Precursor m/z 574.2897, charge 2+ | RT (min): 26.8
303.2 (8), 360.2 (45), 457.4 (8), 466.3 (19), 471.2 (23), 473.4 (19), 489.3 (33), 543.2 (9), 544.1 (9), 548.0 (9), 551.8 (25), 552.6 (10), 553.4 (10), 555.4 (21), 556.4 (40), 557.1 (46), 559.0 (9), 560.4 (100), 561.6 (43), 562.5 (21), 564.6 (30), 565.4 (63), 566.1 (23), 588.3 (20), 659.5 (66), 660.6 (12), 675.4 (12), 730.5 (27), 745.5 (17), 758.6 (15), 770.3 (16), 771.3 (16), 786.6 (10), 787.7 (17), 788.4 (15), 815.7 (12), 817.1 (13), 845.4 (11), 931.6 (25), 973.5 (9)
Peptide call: DTNSAVSLGQR (high)
Molecular formula: C45H78N16O19; Calculated mass: 1146.5629 Da; Mass error: +1.7 ppm; Bond coverage: 8 of 10; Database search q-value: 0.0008; Measured neutral mass: 1146.565 Da
Explained peaks: 560.4 [y5], 659.5 [y6], 565.4 [parent-H2O^2], 360.2 [y3], 489.3 [b5], 730.5 [y7], 931.6 [y9], 471.2 [b5-H2O], 588.3 [b6], 466.3 [y9^2], 473.4 [y4], 788.4 [b8], 660.6 [y6 M+1], 675.4 [b7], 845.4 [b9], 973.5 [b10], 303.2 [y2 or a3]

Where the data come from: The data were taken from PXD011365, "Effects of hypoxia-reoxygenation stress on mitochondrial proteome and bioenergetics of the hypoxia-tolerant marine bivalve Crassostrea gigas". The sample analysed here came from Magallana gigas. Experimental condition: material: gill mitochondria. Cleaved with trypsin. The experiment used CID for fragmentation. Expect fragment mass errors of up to 0.5 m/z.